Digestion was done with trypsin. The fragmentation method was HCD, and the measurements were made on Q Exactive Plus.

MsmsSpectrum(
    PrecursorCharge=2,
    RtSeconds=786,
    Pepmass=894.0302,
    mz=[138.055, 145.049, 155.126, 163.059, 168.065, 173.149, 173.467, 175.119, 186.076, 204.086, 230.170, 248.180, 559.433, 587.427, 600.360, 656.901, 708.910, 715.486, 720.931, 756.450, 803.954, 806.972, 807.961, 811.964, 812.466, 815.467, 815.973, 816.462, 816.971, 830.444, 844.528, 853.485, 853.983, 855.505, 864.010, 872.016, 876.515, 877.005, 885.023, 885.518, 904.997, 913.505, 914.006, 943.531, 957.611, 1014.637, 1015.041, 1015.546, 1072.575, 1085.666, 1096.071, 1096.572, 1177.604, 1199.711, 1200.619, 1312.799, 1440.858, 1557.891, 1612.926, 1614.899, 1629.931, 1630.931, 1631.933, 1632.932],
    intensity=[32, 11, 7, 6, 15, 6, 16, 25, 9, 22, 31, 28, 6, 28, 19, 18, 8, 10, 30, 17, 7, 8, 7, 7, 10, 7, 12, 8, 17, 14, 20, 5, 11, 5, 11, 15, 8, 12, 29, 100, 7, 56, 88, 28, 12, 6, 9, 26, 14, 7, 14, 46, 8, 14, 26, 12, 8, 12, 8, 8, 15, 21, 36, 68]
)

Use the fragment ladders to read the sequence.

The 2+ precursor at m/z 894.0302 corresponds to a neutral mass of 1786.046 Da.

y series, C-terminal end first, starting from the mass of water plus a proton (19.018):
y1 175.119: +156.101 = R
y? 830.444: +655.325 = a gap, left open
y? 943.531: +113.087 = L/I
y? 1072.575: +129.044 = E
What is left from the last y ion to MH+: 714.48 = tentatively K(+229.16) + Q, after taking off the terminal +229.16, order unknown

Reading the b ions from the N-terminus, with a proton (1.007) as the start:
b1 587.427: +586.420 = K(+229.16) with the terminal +229.16
b2 715.486: +128.059 = Q
b3 844.528: +129.042 = E
b4 957.611: +113.083 = L/I
b5 1014.637: +57.026 = G
b6 1085.666: +71.029 = A
b7 1199.711: +114.045 = N
b8 1312.799: +113.088 = L/I
b9 1440.858: +128.059 = Q
b11 1612.926: +172.068 = tentatively A + T, or D + G, order unknown
Last b ion to whole peptide (MH+, less water): 156.12 = R

These singly charged ions give only part of the sequence: (+229.16)-K(+229.16)QELGANLQ[gap 172.068]R. L is written for L/I.

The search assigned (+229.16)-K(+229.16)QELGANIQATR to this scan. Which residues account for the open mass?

Gap 172.068 -> AT (172.085)
The whole peptide comes to 1786.047 Da, against 1786.046 measured.

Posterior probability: 0.99
Matched peaks:
* 175.119 = y1
* 830.444 = y8
* 943.531 = y9
* 1072.575 = y10
* 587.427 = b1
* 715.486 = b2
* 844.528 = b3
* 957.611 = b4
* 1014.637 = b5
* 1085.666 = b6
* 1199.711 = b7
* 600.360 = b7++
* 1312.799 = b8
* 656.901 = b8++
* 1440.858 = b9
* 720.931 = b9++
* 756.450 = b10++
* 1612.926 = b11
* 806.972 = b11++
* 559.433 = a1
* 885.023 = parent-H2O++
* 885.518 = parent-NH3++
* 230.170 = tag ion